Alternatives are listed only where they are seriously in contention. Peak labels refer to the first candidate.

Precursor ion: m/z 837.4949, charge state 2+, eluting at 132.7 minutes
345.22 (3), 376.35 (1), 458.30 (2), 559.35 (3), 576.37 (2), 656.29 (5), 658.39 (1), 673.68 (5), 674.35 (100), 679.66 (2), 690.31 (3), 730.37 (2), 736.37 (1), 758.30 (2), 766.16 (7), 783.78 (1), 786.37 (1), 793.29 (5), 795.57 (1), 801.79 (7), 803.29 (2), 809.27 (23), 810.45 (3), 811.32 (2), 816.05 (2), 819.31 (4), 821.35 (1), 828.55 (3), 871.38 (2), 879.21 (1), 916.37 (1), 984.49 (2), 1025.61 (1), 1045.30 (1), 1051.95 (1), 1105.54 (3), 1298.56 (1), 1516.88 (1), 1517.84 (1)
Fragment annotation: 690.31 is y4; 803.29 is y5 +L; 758.30 is b5; 871.38 is b6 +L; 984.49 is b7 +L; 828.55 is prec-H2O²⁺
Sequence: [TMT6plex]-ASLQELLGQEK[TMT6plex]
Posterior probability: 0.90
Modifications: a TMT 6/10/11-plex tag on the N-terminus and a TMT 6/10/11-plex tag on K11 | Formula: C68[13C]8H130N16[15N]2O23 | Calculated monoisotopic mass: 1672.9765 Da | Explained intensity: 6% | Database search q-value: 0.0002 | Protein match: Histone-lysine N-methyltransferase, H3 lysine-79 specific (DOT1L, Q8TEK3) | Organism: Homo sapiens | Measured neutral mass: 1672.975 Da | Stretches of unproven order: A1-E5, G8-K11

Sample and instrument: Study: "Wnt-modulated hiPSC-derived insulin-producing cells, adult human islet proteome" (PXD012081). The sample under study is from Homo sapiens. The sample: run type: fraction series; material: hiPSC-derived pancreatic endocrine cells and adult pancreatic islets (mixed in TMT pool); extract: basic pH reversed-phase peptide fraction. Digested with trypsin. Measured on Orbitrap Fusion (CID). The fragment scans are low resolution (about ±0.5 m/z).